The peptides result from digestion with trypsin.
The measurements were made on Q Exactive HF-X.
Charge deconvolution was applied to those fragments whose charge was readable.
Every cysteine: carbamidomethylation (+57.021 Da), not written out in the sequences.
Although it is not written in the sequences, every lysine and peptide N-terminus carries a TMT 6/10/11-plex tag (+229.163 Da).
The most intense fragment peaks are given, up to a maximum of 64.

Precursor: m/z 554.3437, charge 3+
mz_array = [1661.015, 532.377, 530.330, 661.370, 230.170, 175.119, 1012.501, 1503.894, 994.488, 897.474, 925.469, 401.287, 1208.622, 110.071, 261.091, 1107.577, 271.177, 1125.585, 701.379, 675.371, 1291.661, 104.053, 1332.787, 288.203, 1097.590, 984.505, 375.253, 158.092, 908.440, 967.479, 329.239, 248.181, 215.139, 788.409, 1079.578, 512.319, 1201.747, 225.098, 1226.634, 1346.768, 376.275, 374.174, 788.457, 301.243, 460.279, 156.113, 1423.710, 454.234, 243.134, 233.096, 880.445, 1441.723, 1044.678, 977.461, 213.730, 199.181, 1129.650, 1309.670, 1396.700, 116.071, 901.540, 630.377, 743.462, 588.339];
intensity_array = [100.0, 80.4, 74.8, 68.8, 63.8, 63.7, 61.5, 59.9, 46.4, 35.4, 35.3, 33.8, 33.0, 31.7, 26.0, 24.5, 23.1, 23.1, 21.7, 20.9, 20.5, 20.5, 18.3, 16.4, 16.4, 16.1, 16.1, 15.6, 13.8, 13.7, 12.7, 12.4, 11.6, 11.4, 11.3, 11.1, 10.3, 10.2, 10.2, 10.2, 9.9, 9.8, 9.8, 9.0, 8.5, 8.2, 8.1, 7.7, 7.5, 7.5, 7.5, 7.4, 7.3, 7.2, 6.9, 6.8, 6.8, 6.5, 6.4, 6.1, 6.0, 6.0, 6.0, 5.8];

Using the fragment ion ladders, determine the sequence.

The precursor, m/z 554.3437 with charge state 3+, has neutral mass 1660.009 Da.

The y-ion series, read from the C-terminus, with a start of 19.018 (water plus a proton):
y1 175.119: +156.101 = R
y2 532.377: +357.258 = K(+229.16)
y 1201.747: +669.370 = a stretch that the mass alone does not identify
y 1332.787: +131.040 = M
Taking the last y ion from MH+ leaves 328.23 = V with the terminal +229.16

b ladder, starting at 1.007 for a proton, read from the N-terminus:
b1 329.239: +328.232 = V with the terminal +229.16
b2 460.279: +131.040 = M
b 588.339: +128.060 = possibly Q, or A + G
b 675.371: +87.032 = S
b 788.457: +113.086 = L/I
b 901.540: +113.083 = L/I
b 1129.650: +228.110 = possibly D + L/I, or E + V, or M + P
Going from the last b ion to the whole peptide (MH+ minus water): 513.36 = possibly K(+229.16) + R

Putting the steps together: VM[gap 128.060]SLL[gap 228.110]KR. This is not a full sequence. I and L are not distinguished.

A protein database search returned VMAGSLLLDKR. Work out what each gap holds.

128.060 = AG (calculated 128.059)
228.110 = LD (calculated 228.111)
The whole peptide comes to 1660.011 Da, against 1660.009 measured.

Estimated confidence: 0.99
Fragment annotation: 1661.015 [precursor]; 532.377 [y2]; 230.170 [tag ion]; 175.119 [y1]; 675.371 [b5]; 104.053 [imm M]; 1332.787 [y10]; 158.092 [y1-17]; 329.239 [b1]; 1201.747 [y9]; 788.457 [b6]; 301.243 [a1]; 460.279 [b2]; 1129.650 [b9]; 901.540 [b7]; 630.377 [y3-17]; 743.462 [y4-17]; 588.339 [b4]